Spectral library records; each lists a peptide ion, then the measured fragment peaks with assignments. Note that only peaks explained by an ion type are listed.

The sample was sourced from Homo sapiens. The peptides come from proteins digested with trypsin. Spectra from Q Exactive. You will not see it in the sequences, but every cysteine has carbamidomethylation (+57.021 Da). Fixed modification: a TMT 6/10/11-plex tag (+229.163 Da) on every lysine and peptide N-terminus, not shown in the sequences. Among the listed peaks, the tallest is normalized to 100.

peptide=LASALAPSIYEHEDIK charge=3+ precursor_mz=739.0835
<pre>
110.071 / 42.53 = immonium H
136.076 / 15.28 = immonium Y
157.098 / 5.45 = internal PS-28
167.082 / 10.82 = internal PS-18
185.092 / 11.76 = internal PS
230.170 / 37.84 = tag ion
238.119 / 5.29 = internal APS-18
249.098 / 9.08 = internal EH-18
256.130 / 3.38 = internal APS
267.109 / 14.44 = internal EH
280.166 / 7.67 = internal PSI-18
293.113 / 2.48 = internal YE
298.176 / 5.67 = internal PSI
315.260 / 9.30 = a1
343.254 / 16.00 = b1
376.276 / 38.92 = y1
382.136 / 7.32 = internal HED
414.291 / 11.38 = b2
430.173 / 5.37 = internal YEH
473.329 / 8.81 = a3
483.313 / 2.82 = b3-18
489.360 / 49.49 = y2
501.324 / 22.52 = b3
511.180 / 2.84 = internal EHED
544.366 / 8.37 = a4
554.350 / 5.22 = b4-18
572.360 / 65.19 = b4
604.387 / 37.11 = y3
657.451 / 9.74 = a5
685.445 / 82.28 = b5
715.418 / 5.35 = y4-18
728.487 / 4.34 = a6
733.429 / 43.58 = y4
756.482 / 100.00 = b6
863.946 / 3.45 = b14(2+)
870.488 / 41.82 = y5
912.572 / 3.34 = a8
922.556 / 15.00 = b8-18
940.567 / 23.61 = b8
981.521 / 3.90 = y6-18
999.531 / 8.64 = y6
1025.652 / 3.80 = a9
1035.642 / 5.21 = b9-18
1053.652 / 6.10 = b9
1162.596 / 9.95 = y7
1216.712 / 2.70 = b10
1275.675 / 4.01 = y8
1345.756 / 5.95 = b11
1459.765 / 7.07 = y10
</pre>
Probability: 0.99

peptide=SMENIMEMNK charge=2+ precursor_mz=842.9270
<pre>
104.053 / 3.13 = immonium M
200.138 / 2.18 = internal NI-28
228.134 / 2.88 = internal NI
230.170 / 100.00 = tag ion
244.093 / 2.62 = internal EN
261.090 / 6.68 = internal ME
289.207 / 11.57 = a1
317.202 / 27.98 = b1
375.132 / 3.53 = internal MEN
376.275 / 21.45 = y1
420.247 / 9.55 = a2
448.242 / 13.29 = b2
473.293 / 4.23 = y2-17
488.217 / 2.69 = internal MENI
490.318 / 12.43 = y2
549.291 / 13.31 = a3
577.285 / 31.96 = b3
621.359 / 13.75 = y3
663.333 / 12.70 = a4
691.328 / 65.67 = b4
732.393 / 2.94 = y4-18
750.402 / 10.88 = y4
776.416 / 19.07 = a5
804.412 / 26.95 = b5
881.443 / 18.24 = y5
935.452 / 16.52 = b6
994.529 / 2.72 = y6
1036.502 / 5.58 = a7
1064.495 / 22.18 = b7
1091.534 / 2.60 = y7-17
1108.564 / 4.00 = y7
1195.532 / 4.36 = b8
</pre>
Probability: 0.99

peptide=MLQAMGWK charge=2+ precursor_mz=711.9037
<pre>
159.092 / 29.05 = immonium W
230.170 / 100.00 = tag ion
333.216 / 14.06 = a1
361.211 / 22.73 = b1
376.276 / 31.25 = y1
446.300 / 6.63 = a2
474.295 / 16.78 = b2
562.355 / 4.03 = y2
574.359 / 4.76 = a3
602.354 / 22.19 = b3
619.377 / 12.85 = y3
645.394 / 3.62 = a4
673.392 / 14.84 = b4
750.417 / 9.42 = y4
776.435 / 3.47 = a5
804.430 / 6.67 = b5
821.455 / 11.80 = y5
861.454 / 7.01 = b6
949.510 / 4.10 = y6
1062.594 / 5.95 = y7
</pre>
Probability: 0.99